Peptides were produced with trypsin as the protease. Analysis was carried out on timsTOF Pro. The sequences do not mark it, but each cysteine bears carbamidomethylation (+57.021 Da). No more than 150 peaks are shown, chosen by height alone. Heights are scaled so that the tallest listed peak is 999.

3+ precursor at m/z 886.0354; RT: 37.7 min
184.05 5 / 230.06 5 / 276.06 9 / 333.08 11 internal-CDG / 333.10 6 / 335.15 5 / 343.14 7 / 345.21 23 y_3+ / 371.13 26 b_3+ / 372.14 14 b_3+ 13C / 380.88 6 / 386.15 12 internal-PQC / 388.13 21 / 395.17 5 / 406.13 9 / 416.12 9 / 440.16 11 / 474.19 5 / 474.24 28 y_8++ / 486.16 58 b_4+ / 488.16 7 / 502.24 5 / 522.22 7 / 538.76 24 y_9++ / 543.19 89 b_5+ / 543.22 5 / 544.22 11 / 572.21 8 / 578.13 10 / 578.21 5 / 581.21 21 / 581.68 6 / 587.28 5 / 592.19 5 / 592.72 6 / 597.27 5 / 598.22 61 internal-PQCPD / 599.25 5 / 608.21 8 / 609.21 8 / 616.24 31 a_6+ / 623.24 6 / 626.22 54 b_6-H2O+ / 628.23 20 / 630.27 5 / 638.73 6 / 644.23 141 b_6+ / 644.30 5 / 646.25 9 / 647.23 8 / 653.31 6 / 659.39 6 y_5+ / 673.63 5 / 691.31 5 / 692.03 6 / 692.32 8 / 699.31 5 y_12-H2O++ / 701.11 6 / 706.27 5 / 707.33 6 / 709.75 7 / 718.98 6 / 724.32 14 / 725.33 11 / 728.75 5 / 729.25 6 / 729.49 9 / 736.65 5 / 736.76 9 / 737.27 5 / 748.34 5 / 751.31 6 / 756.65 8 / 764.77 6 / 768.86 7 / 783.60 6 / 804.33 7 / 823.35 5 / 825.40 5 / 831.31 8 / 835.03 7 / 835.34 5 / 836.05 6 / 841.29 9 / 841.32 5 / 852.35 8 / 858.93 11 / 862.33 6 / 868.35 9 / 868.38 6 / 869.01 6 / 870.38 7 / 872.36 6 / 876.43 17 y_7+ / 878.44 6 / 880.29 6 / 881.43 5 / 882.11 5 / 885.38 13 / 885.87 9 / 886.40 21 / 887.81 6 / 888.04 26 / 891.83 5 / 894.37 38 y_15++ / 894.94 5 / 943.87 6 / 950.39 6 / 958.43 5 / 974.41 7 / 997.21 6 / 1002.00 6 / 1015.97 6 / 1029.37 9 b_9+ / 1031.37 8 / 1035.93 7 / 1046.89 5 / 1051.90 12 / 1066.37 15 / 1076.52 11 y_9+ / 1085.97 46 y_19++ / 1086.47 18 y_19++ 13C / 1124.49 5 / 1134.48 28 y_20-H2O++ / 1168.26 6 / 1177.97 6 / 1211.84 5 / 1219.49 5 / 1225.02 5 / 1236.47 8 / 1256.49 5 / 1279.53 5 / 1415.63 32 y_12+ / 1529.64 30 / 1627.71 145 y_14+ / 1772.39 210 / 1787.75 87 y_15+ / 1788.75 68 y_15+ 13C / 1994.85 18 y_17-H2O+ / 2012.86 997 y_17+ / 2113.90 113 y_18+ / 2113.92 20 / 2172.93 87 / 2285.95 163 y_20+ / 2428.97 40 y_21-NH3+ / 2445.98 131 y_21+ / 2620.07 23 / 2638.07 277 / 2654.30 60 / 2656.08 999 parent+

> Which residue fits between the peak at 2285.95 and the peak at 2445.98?
The peaks are 160.03 apart, matching cysteine (C) with carbamidomethylation with residue mass 160.03.

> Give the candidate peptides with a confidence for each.
  [Gln->pyro-Glu]-QVCDGTPQCPDHSDEAGCWKPTK - almost certain

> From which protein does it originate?
Low-density lipoprotein receptor-related protein 2-like isoform X1 (LOC113079526, A0A6P6NGL9, Carassius auratus), residues 1505 to 1527; it is shared, with other genes numbering 3.